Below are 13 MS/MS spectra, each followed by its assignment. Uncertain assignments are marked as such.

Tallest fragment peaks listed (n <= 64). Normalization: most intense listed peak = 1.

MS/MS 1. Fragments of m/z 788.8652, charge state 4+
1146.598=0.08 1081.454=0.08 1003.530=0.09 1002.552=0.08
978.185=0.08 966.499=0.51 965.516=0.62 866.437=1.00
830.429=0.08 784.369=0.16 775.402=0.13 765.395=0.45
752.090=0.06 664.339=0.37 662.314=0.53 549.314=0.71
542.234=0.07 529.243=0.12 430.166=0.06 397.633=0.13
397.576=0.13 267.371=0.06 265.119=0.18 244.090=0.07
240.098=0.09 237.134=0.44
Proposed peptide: HVC(cam)LGYVHNFSEDSGEEQVVTTDFINR 0.60
Matched peaks: y(7) (866.437); y(4) (549.314); y(8) (965.516); y(6) (765.395); b(2) (237.134); y(5) (664.339); parent-H2O^4 (784.369)

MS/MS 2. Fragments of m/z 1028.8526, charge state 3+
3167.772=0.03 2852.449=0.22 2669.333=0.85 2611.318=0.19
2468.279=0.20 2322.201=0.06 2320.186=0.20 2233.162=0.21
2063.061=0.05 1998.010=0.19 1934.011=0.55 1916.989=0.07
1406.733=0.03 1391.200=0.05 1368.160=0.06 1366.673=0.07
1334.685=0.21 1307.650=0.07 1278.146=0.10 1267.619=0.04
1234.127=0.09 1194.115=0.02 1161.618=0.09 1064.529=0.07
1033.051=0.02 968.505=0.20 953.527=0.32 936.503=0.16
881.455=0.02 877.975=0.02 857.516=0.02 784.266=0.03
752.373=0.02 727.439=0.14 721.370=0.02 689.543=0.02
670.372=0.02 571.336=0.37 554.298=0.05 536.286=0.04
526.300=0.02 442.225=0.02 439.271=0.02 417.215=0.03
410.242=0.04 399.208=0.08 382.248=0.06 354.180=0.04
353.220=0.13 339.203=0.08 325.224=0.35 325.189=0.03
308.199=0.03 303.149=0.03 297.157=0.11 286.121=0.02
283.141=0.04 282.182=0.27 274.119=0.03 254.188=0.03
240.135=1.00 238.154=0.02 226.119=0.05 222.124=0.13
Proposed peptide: APALGGSFSGLEPM(ox)GLLWAMEPERPLWR 0.75; else APALGGSFSGLEPMGLLWAM(ox)EPERPLWR 0.10
Matched peaks, taking the likeliest candidate: b(3) (240.135); y(16)-CH4SO (1934.011); y(4) (571.336); a(4) (325.224); y(7) (953.527); int PAL (282.182); y(26)-CH4SO (2852.449); y(19)-CH4SO (2233.162); y(20)-CH4SO (2320.186); y(16) (1998.010); y(23)-CH4SO (2611.318); y(7)-NH3 (936.503); y(5) (727.439); b(4) (353.220); b(3)-H2O (222.124); int PALG (339.203); y(24)^2 (1366.673); a(5) (382.248); b(7) (554.298); y(17)-CH4SO (2063.061); b(5) (410.242); b(7)-H2O (536.286); y(10)-NH3 (1267.619); a(7) (526.300)

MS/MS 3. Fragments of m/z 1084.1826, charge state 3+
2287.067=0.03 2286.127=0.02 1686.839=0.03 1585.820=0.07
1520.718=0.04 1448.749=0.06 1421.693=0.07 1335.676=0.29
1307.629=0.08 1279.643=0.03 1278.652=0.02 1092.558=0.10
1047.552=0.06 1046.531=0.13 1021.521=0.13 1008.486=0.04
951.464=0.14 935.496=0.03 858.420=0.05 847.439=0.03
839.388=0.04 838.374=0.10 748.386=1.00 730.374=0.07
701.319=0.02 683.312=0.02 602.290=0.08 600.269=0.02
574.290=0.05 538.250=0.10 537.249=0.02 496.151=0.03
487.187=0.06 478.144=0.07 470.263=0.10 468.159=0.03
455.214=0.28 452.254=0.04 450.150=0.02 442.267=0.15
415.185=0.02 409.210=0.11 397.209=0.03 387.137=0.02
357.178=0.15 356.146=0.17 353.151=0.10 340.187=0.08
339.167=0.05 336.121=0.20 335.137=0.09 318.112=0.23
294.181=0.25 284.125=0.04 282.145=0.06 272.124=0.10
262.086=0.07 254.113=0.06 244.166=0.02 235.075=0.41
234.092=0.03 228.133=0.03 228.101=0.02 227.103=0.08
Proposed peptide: SM(ox)TC(cam)PTTGIPEEMLTHIGSVASSVPLEDFK 0.99
Modified residues: oxidation on M2 and carbamidomethylation on C4; Theoretical neutral mass: 3249.5244 Da; Intensity explained: 71%; Backbone bonds with an ion: 14 of 29
Matched peaks: y(6) (748.386); b(2) (235.075); y(13) (1335.676); int PLED (455.214); y(2) (294.181); b(3)-H2O (318.112); b(3) (336.121); int PEE (356.146); int PTTG (357.178); y(9) (1021.521); y(3) (409.210); int PTTGI (470.263); y(4) (538.250); b(3)-CH4SO (272.124); y(10) (1092.558); int IPE (340.187); int PE (227.103); y(15) (1585.820); y(6)-H2O (730.374); b(4)-H2O (478.144); int TC(cam) (262.086); int PEEM (487.187); y(14) (1448.749); a(4) (468.159); b(4) (496.151); int TC(cam)-CO (234.092); int GIPE (397.209); y(21) (2286.127); int PEEML (600.269); int PEEMLT (701.319); y(12) (1278.652)

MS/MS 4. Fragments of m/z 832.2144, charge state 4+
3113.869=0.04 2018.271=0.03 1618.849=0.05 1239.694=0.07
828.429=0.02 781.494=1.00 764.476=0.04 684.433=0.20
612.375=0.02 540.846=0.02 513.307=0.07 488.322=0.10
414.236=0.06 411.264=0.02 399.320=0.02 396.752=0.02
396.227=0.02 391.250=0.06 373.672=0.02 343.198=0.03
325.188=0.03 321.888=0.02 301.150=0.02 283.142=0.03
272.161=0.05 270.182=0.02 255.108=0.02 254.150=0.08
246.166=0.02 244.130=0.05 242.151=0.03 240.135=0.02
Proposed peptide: GITAAVVINGSVAAVGNTISYKDETIPPVSLLR 0.90
Modified residues: none; Theoretical neutral mass: 3324.8293 Da; Intensity explained: 85%; Backbone bonds with an ion: 9 of 32
Matched peaks: y(7) (781.494); y(6) (684.433); y(4) (488.322); b(3)-H2O (254.150); b(6) (513.307); y(11) (1239.694); y(7)^2 (391.250); b(5) (414.236); int KD (244.130); b(3) (272.161); y(7)-NH3 (764.476); b(4)-H2O (325.188); b(4) (343.198); int AAV (242.151); b(7) (612.375); int AVV (270.182); b(5)-H2O (396.227)

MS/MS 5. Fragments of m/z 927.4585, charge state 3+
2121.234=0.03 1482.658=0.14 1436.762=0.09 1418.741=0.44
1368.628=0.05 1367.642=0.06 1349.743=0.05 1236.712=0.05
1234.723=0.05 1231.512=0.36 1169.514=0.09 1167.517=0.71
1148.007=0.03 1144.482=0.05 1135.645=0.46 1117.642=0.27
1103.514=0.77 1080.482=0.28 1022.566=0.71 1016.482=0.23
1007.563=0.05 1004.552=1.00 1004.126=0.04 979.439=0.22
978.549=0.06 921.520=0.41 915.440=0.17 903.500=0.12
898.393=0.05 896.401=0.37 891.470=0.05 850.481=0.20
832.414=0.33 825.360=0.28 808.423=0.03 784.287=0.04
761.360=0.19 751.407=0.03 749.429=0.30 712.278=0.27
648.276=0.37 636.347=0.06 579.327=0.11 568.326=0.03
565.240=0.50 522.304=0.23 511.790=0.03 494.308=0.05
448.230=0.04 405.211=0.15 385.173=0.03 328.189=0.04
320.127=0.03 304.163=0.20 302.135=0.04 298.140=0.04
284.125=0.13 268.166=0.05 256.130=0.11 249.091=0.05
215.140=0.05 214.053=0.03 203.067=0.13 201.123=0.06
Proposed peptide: LGTLHGGLTATLVDSISTM(ox)ALM(ox)C(cam)TER 0.98
Modified residues: oxidation on M19, oxidation on M22 and carbamidomethylation on C23; Theoretical neutral mass: 2779.3554 Da; Intensity explained: 78%; Backbone bonds with an ion: 19 of 25
Matched peaks: b(11)-H2O (1004.552); b(11) (1022.566); y(10)-CH4SO (1167.517); y(4) (565.240); b(12) (1135.645); b(10) (921.520); y(7) (896.401); y(5)-CH4SO (648.276); y(10) (1231.512); b(8) (749.429); y(6) (825.360); y(9)-CH4SO (1080.482); y(5) (712.278); b(12)-H2O (1117.642); y(18)^2 (1016.482); b(5) (522.304); y(8)-CH4SO (979.439); y(2) (304.163); b(9) (850.481); y(6)-CH4SO (761.360); y(3) (405.211); y(13)-CH4SO (1482.658); int DS (203.067); int VDS-H2O (284.125); b(10)-H2O (903.500); b(6) (579.327); b(15) (1436.762); b(7) (636.347); int SI (201.123); y(12)-CH4SO (1367.642); b(14) (1349.743); y(9) (1144.482); int TL (215.140); int TM(ox) (249.091); b(13) (1234.723); a(5) (494.308); int LVD (328.189); int VDS (302.135); b(11)^2 (511.790); int TM(ox)A (320.127); b(12)^2 (568.326)

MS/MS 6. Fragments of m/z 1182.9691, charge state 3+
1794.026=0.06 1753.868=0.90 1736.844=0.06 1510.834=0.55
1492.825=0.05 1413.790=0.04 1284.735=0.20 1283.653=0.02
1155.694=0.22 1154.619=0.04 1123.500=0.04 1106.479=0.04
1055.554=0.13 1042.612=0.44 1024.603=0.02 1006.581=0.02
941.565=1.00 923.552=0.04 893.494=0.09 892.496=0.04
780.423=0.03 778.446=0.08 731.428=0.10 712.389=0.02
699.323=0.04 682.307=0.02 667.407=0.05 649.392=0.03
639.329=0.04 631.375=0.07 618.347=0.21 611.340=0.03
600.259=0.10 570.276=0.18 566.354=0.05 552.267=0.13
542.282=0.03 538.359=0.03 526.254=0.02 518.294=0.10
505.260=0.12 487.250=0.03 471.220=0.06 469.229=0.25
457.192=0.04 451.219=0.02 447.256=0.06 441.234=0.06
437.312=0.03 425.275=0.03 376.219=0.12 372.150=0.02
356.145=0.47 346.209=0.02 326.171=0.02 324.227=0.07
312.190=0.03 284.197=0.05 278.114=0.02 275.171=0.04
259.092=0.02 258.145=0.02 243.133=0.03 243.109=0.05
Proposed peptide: (ac)-MWPPLLLLFLLLPAAHGAPHPAADLQENFPSK 0.30; else PLTVSVRMHNSLEAPMQNC(cam)IISIFGRGLIHR 0.20; else MWPPLLLLFLLLPAAHGAPHPAADLQENFPSK(ac) 0.10; else (ac)-MWPLPLLLFLLLPAAHGAPHPAADLQENFPSK 0.05
Matched peaks, taking the likeliest candidate: b(7) (893.494); b(26)^2 (1413.790); b(3) (457.192); b(6) (780.423); b(8) (1006.581)

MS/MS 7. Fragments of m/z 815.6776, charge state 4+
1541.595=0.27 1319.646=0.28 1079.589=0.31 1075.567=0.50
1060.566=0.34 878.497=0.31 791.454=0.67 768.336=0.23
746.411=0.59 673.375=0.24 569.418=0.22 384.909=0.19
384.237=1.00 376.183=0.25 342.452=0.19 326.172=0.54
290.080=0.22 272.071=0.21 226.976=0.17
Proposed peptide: LRNPPVNSLSLEC(cam)LTEFTISLEKLENDK 0.60
Matched peaks: b(3) (384.237); b(7) (791.454); y(6) (746.411); y(9) (1075.567); b(8) (878.497); y(3) (376.183); int EC(cam) (290.080); int EC(cam)-H2O (272.071)

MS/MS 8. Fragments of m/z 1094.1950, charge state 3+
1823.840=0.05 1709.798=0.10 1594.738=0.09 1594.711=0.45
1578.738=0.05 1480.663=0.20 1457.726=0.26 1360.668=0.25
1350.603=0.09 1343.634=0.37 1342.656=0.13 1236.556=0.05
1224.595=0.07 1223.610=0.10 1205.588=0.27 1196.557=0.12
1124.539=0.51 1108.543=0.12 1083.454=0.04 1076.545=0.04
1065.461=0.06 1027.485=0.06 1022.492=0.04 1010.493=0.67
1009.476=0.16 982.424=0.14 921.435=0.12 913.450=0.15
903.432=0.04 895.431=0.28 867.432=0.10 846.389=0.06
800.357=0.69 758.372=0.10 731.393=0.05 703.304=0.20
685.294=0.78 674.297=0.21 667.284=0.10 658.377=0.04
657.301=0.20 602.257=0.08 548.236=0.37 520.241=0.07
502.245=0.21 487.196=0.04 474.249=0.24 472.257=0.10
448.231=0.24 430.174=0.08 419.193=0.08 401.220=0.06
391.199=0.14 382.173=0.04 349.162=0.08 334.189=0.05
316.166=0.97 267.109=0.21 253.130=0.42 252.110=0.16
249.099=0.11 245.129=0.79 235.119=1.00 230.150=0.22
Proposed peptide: TKPFAWGDGNHTLFHNPHVNPLPTGYEHP 0.99
Modified residues: none; Theoretical neutral mass: 3279.5639 Da; Intensity explained: 77%; Backbone bonds with an ion: 15 of 28
Matched peaks: y(2)-H2O (235.119); int PFA (316.166); int PF (245.129); y(6)-H2O (685.294); y(7) (800.357); y(9) (1010.493); y(10) (1124.539); y(2) (253.130); y(12)-NH3 (1343.634); int PTGYE (548.236); y(8)-H2O (895.431); y(11)-H2O (1205.588); y(13) (1457.726); y(12) (1360.668); int NPHV (448.231); b(2) (230.150); int PFAW (502.245); int PFAWGD (674.297); int EH (267.109); y(6) (703.304); int NH (252.110); y(8) (913.450); y(12)-H2O (1342.656); int EH-H2O (249.099); y(11) (1223.610); b(15) (1709.798); int PTGY (419.193); int YEH (430.174); int HNP (349.162); y(5) (602.257); y(15)-NH3^2 (846.389); int PHV (334.189); b(6) (731.393); b(16) (1823.840); b(8) (903.432); y(3) (382.173); int GYEH (487.196)

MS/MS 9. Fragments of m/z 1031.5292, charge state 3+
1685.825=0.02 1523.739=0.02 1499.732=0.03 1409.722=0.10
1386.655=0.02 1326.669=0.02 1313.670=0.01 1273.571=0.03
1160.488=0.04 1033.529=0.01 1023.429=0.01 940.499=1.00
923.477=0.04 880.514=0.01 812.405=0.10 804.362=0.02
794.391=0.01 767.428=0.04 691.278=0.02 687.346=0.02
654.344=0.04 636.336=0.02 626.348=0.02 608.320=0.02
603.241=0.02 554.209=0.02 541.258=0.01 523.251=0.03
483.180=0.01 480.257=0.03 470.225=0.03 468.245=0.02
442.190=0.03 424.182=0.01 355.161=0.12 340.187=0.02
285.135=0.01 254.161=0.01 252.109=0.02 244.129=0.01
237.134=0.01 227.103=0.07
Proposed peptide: IPEQSVLLLHAC(cam)AHNPTGVDPRPEQWK 0.90
Modified residues: carbamidomethylation on C12; Theoretical neutral mass: 3091.5662 Da; Intensity explained: 77%; Backbone bonds with an ion: 8 of 26
Matched peaks: y(7) (940.499); int PEQ (355.161); y(12) (1409.722); int PE (227.103); y(7)-NH3 (923.477); b(6) (654.344); b(7) (767.428); int PTGVD (470.225); int PEQS (442.190); int PRPE (480.257); y(5) (687.346); a(6) (626.348); int HN (252.109); b(3) (340.187); b(6)-H2O (636.336); b(4) (468.245); int PEQSV (541.258); int PR (254.161); b(8) (880.514); int C(cam)AHN (483.180); int PRPEQW (794.391)

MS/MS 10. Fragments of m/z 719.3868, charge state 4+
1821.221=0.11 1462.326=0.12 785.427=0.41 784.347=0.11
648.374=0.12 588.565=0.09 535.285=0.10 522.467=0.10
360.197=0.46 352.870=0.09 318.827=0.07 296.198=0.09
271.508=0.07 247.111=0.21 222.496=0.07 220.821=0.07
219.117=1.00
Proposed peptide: M(ox)VLAAAGGVEHQQLLDLAQKHLSSVSR 0.60
Matched peaks: a(2) (219.117); b(3) (360.197); y(7) (785.427); b(2) (247.111); y(6) (648.374); y(5) (535.285); b(3)-CH4SO (296.198)

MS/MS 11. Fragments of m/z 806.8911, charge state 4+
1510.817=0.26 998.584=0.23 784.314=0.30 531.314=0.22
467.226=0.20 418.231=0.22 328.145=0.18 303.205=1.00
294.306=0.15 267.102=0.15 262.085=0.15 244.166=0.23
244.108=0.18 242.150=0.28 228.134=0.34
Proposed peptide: GM(ox)GWVQFSSQEELQNALQQEHHIIDGVK 0.60
Matched peaks: y(3) (303.205); y(5) (531.314); y(4) (418.231); b(3) (262.085)

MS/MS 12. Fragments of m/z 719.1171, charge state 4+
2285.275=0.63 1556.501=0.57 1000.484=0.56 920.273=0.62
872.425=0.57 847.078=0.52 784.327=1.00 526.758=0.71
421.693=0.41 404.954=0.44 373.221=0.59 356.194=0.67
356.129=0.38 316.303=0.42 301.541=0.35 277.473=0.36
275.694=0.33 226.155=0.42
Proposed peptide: AGIPKEEVKEVYM(ox)GNVIQGGEGQAPTR 0.60
Matched peaks: y(3)-NH3 (356.194); y(3) (373.221); y(9) (872.425); y(10) (1000.484)

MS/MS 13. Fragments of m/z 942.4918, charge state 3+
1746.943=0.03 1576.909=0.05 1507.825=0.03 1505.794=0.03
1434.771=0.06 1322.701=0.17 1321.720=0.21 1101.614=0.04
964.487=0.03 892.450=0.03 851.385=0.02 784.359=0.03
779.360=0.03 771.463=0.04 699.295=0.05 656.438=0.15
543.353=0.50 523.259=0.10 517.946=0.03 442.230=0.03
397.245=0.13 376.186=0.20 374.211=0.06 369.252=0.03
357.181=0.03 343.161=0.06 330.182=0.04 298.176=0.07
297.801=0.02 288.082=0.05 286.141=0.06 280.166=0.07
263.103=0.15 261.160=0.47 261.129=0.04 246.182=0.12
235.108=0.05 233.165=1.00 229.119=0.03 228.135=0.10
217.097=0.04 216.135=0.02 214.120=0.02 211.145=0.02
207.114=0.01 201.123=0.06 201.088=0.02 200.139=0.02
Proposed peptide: FLFDLNVDDGLAALGYSKDDIPSLVK 0.90
Modified residues: none; Theoretical neutral mass: 2824.4535 Da; Intensity explained: 85%; Backbone bonds with an ion: 12 of 25
Matched peaks: a(2) (233.165); y(5) (543.353); b(2) (261.160); y(12) (1321.720); int LFD (376.186); int FD (263.103); y(6) (656.438); int PSLV (397.245); y(2) (246.182); int LN (228.135); b(4) (523.259); int IPS-H2O (280.166); int IPS (298.176); int SL (201.123); int DLN (343.161); int DGL (286.141); y(13) (1434.771); int DDG (288.082); int FD-CO (235.108); y(10) (1101.614); y(7) (771.463); y(14) (1505.794); y(17) (1746.943); int DLNV (442.230); b(8) (964.487); int LAAL (369.252); int DL (229.119); int IP (211.145); int SK (216.135); int LN-CO (200.139); int NV (214.120)

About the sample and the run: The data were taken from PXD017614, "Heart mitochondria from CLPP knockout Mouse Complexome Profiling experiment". The sample was taken from Mus musculus. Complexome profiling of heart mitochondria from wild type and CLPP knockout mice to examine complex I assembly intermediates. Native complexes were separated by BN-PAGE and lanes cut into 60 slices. The enzyme used for digestion was trypsin. Measured on Q Exactive. These are deconvoluted peaks, so an ion of higher charge, the precursor included, can appear at its 1+ m/z.